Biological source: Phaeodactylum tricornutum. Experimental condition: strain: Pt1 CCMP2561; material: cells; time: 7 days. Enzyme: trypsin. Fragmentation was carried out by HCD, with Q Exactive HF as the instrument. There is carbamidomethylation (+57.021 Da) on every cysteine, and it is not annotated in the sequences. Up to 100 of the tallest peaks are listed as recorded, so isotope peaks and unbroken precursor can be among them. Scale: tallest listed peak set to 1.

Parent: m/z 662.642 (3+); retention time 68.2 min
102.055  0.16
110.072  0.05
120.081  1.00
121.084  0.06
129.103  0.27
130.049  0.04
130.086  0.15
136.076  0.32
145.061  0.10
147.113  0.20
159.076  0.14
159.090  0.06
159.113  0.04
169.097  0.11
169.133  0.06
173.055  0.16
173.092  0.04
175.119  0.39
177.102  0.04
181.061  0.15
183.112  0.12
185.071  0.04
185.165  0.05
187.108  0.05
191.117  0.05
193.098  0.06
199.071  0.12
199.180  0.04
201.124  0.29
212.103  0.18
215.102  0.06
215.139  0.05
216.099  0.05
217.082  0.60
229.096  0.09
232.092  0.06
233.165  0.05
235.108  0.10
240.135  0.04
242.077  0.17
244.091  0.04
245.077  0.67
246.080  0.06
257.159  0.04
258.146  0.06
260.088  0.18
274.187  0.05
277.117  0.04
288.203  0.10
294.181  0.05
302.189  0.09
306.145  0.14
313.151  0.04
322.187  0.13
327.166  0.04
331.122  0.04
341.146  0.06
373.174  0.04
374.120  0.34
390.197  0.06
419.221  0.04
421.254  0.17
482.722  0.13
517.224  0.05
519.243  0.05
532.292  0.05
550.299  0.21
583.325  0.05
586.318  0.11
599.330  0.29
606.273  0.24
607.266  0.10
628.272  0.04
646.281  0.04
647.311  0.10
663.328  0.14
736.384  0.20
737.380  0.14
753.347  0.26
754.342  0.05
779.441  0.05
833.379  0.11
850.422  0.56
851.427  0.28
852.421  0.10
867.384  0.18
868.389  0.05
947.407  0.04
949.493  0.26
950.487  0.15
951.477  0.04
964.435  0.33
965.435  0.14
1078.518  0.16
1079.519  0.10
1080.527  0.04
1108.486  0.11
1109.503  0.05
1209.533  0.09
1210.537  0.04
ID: DGSVTGFITGSPNFSENEK
Confidence: confident
Modifications: none | Formula: C85H128N22O33 | Organism: Phaeodactylum tricornutum | Observed mass: 1984.904 Da | Stretches of unproven order: D1-G2, V4-G6, F7-I8, G10-S11, N17-E18
Peak annotations: immonium E at 102.055; immonium F at 120.081; immonium F iso1 at 121.084; y1-H2O at 129.103; y1-NH3 at 130.086; a2 at 145.061; y1 at 147.113; b2 at 173.055; a3 at 232.092; b3-H2O at 242.077; y2-H2O at 258.146; b3 at 260.088; int TGF at 306.145; b4-H2O at 341.146; y3-NH3 at 373.174; y3 at 390.197; y8++ at 482.722; b6 at 517.224; y4 at 519.243; y5 at 606.273; b7-H2O at 646.281; y6 at 753.347; y7 at 867.384; y7 iso1 at 868.389; y8-NH3 at 947.407; y8 at 964.435; y8 iso1 at 965.435; y10 at 1108.486; y11 at 1209.533; y11 iso1 at 1210.537
Another precursor seems to contribute: DEEVNWEFVR (2+, m/z 661.81): y1 at 175.119; b2 at 245.077; y2 at 274.187; b3 at 374.120; y3 at 421.254; y4 at 550.299; y6 at 850.422; y7 at 949.493